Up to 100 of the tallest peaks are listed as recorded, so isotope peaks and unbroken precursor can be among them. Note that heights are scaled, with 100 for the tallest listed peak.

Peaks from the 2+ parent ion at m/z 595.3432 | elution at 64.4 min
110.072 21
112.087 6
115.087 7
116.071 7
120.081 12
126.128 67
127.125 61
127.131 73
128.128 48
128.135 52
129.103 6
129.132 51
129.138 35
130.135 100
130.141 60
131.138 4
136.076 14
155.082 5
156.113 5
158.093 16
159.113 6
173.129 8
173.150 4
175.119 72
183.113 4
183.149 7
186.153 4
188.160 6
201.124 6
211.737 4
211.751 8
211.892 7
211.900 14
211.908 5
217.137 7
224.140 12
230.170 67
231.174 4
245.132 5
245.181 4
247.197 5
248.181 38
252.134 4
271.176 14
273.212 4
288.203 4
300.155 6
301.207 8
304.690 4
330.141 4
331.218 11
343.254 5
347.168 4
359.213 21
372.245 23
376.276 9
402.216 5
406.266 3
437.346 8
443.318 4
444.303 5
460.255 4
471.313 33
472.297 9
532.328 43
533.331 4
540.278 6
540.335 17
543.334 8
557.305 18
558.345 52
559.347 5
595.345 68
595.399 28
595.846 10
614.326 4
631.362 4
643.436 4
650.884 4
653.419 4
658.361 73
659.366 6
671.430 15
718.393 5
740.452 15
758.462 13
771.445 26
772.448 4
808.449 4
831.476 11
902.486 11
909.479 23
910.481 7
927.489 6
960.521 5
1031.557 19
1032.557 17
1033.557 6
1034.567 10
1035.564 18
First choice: [TMT6plex]-EIADIMLR
Certainty: very high, 99%
Modifications: a TMT 6/10/11-plex tag on the N-terminus
Chemical formula: C49[13C]4H93N12[15N]O15S
Monoisotopic mass: 1188.6739 Da
Mass error: -1.8 ppm
Explained intensity: 62%
Bonds covered: 7 of 7
Measured neutral mass: 1188.672 Da
Order not shown by the fragments: none
Fragment assignments: 112.087 immonium R-NH3, 126.128 reporter ion, 127.125 reporter ion, 127.131 reporter ion, 128.128 reporter ion, 128.135 reporter ion, 129.132 reporter ion, 129.138 reporter ion, 130.135 reporter ion, 130.141 reporter ion, 131.138 reporter ion, 158.093 y1-NH3, 175.119 y1, 230.170 whole tag, 231.174 whole tag M+1, 271.176 y2-NH3, 288.203 y2, 300.155 IAD internal, 331.218 a1, 359.213 b1, 402.216 y3-NH3, 444.303 a2, 472.297 b2, 532.328 y4, 533.331 y4 M+1, 543.334 b3, 595.345 p²⁺, 595.846 p²⁺ M+1, 658.361 b4, 659.366 b4 M+1, 718.393 y6, 771.445 b5, 772.448 b5 M+1, 831.476 y7, 902.486 b6

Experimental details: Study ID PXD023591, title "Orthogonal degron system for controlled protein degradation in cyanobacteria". This sample is of Synechococcus elongatus PCC 7942 = FACHB-805 origin. Sample conditions: strain: PCC 7942; method: TMT labelling, nanoLC-MS/MS Q Exactive HF-X, HCD DDA; mixed conditions: uninduced, 2 h induced, 4 h induced degron system (3 replicates each). The proteins underwent trypsin digestion.